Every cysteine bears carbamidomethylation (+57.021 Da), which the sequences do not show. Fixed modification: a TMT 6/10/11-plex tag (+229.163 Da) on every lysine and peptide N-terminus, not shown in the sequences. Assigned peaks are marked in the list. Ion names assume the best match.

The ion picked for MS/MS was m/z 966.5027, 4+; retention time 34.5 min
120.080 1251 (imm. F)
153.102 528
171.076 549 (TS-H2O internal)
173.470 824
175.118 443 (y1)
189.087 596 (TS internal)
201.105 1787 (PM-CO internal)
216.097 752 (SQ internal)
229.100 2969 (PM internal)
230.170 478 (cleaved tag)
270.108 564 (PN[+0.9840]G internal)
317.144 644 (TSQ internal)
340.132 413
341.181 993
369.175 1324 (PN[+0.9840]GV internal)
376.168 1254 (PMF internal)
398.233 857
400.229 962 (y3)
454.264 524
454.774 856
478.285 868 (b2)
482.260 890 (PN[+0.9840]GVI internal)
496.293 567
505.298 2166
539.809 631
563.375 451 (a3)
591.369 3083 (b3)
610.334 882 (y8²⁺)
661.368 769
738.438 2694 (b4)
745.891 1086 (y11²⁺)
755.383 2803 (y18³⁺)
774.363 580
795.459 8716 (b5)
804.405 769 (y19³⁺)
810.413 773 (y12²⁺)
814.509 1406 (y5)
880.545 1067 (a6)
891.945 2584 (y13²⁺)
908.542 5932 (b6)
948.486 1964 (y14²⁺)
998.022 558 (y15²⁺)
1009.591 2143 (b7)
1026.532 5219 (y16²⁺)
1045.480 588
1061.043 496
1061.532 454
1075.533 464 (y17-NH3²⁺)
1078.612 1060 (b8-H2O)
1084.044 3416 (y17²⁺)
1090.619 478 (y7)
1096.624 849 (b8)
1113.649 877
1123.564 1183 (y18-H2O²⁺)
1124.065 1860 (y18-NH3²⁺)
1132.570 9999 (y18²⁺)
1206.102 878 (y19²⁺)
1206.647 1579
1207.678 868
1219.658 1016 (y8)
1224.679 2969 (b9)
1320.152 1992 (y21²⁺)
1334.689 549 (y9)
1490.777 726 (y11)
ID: TFIFGITSQPMFPN[+0.9840]GVIYEGVDEFEGKPQR
Confidence: 90%
Molecular formula: C173[13C]8H270N38[15N]2O51S; Share of listed intensity explained: 85%; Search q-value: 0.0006; Source protein: Indoleamine 2,3-dioxygenase-like protein (CTHT_0051700, G0SDG5); Residues: 270-299; Organism: Chaetomium thermophilum; Residues whose order the peaks leave open: T1-F2, P10-M11, G20-V21, F24-E25, G26-K27, P28-Q29

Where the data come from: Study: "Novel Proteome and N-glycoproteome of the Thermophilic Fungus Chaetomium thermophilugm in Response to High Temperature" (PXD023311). The material is from Thermochaetoides thermophila. Sample details: strain: CGMCC 3.17990; material: mycelium; medium: CCM medium; time: 3 days growth; temperature: 30, 50 and 55 °C mixed in one TMT set; fraction: 7. Proteins were digested with trypsin. Tandem mass spectra were obtained on Q Exactive Plus by means of HCD fragmentation.